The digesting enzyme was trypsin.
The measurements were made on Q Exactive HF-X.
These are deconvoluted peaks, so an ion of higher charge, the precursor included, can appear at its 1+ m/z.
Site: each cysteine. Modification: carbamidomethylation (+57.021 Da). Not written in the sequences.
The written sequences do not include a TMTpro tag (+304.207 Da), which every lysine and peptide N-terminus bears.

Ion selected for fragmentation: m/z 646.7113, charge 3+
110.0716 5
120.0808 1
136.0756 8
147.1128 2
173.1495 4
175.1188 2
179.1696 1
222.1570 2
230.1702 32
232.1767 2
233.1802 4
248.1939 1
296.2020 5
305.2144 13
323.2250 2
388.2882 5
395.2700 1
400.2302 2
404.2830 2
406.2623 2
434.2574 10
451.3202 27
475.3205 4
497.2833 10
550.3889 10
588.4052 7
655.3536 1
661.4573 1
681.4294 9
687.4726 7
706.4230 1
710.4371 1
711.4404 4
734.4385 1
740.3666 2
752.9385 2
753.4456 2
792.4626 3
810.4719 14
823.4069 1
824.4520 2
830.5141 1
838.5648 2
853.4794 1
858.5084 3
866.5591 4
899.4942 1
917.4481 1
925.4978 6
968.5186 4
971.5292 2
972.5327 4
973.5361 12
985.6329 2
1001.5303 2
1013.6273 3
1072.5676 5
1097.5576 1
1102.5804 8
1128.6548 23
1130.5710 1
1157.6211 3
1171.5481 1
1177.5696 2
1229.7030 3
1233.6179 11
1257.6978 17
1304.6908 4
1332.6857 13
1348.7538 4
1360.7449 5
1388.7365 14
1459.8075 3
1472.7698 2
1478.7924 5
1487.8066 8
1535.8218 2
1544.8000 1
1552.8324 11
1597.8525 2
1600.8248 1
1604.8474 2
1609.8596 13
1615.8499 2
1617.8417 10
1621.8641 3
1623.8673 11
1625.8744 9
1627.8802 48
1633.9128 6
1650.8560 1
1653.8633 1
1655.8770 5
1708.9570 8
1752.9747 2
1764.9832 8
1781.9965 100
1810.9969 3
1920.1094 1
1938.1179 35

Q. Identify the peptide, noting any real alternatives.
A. EKFDEMVK - firm

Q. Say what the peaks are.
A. precursor+ at 1938.1179 | y1+ at 451.3202 | b4+ at 1128.6548 | b5+ at 1257.6978 | b6+ at 1388.7365 | y4+ at 810.4719 | tag ion at 305.2144 | b1+ at 434.2574 | y2+ at 550.3889 | y3+ at 681.4294 | b7+ at 1487.8066 | y5+ at 925.4978 | y6+ at 1072.5676 | a6+ at 1360.7449 | b2+ at 866.5591 | a5+ at 1229.7030 | a7+ at 1459.8075 | y4-H2O+ at 792.4626 | b3+ at 1013.6273 | a1+ at 406.2623 | y7++ M+1 at 753.4456 | a3+ at 985.6329 | a2+ at 838.5648 | y7++ at 752.9385 | internal KFDE at 824.4520 | immonium F at 120.0808

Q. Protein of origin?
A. T-complex protein 1 subunit epsilon (CCT5, A0A9F2N5K7), residues 283 to 290.